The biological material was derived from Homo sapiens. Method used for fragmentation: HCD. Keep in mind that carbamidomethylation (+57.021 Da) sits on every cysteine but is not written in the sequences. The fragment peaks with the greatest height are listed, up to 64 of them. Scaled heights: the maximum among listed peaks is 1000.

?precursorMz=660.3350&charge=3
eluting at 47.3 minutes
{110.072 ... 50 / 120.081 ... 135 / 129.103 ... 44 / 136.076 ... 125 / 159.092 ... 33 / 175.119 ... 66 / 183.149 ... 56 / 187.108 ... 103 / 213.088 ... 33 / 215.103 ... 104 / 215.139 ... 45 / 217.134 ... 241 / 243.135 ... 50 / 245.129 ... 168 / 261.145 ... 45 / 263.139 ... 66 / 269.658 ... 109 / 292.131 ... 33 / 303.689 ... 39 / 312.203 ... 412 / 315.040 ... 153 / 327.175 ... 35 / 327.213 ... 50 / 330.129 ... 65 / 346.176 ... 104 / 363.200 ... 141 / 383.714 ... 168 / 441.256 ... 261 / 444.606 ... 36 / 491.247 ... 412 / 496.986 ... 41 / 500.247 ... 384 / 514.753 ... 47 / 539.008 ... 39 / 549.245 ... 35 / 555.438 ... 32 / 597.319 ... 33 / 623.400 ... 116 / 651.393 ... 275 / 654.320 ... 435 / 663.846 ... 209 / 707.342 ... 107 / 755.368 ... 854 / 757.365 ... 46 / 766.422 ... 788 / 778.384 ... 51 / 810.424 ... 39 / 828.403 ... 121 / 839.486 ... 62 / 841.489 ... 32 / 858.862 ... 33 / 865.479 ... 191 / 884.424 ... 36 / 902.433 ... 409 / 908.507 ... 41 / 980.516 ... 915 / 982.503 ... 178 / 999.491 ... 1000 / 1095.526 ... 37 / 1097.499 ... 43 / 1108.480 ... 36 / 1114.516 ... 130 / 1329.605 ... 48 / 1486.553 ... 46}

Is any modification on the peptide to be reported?
Yes, the following: acetylation on the N-terminus.

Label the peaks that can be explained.
- y8, 999.491
- b8, 980.516
- y6, 755.368
- b6, 766.422
- y5, 654.320
- y8-H2O^2, 491.247
- y7, 902.433
- y8^2, 500.247
- b5, 651.393
- b3, 441.256
- int. PF-CO, 217.134
- b6^2, 383.714
- int. PF, 245.129
- y3, 363.200
- imm(F), 120.081
- y9, 1114.516
- imm(Y), 136.076
- a5, 623.400
- b4^2, 269.658
- y3-NH3, 346.176
- int. DV, 215.103
- int. DV-CO, 187.108
- y1, 175.119
- int. DVD, 330.129
- b2, 327.213
- b4-NH3^2, 261.145
- y9-NH3, 1097.499
- y7-H2O, 884.424
- y9-NH3^2, 549.245
- int. DP, 213.088
- int. YQ, 292.131

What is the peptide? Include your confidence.
[+42.0106]-KRNPIDVDPFTYQSTR
Conf.: 0.95

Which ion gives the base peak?
m/z 999.491 is identified as y8, representing the last 8 residues (PFTYQSTR), charge 1+.

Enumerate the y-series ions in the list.
y1, y3, y5, y6, y7, y8 and y9.

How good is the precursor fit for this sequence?
By calculation the m/z is 660.3376, which means an error of -3.9 ppm.

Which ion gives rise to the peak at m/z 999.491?
m/z 999.491 is labelled y8, which refers to the last 8 residues (PFTYQSTR), charge 1+.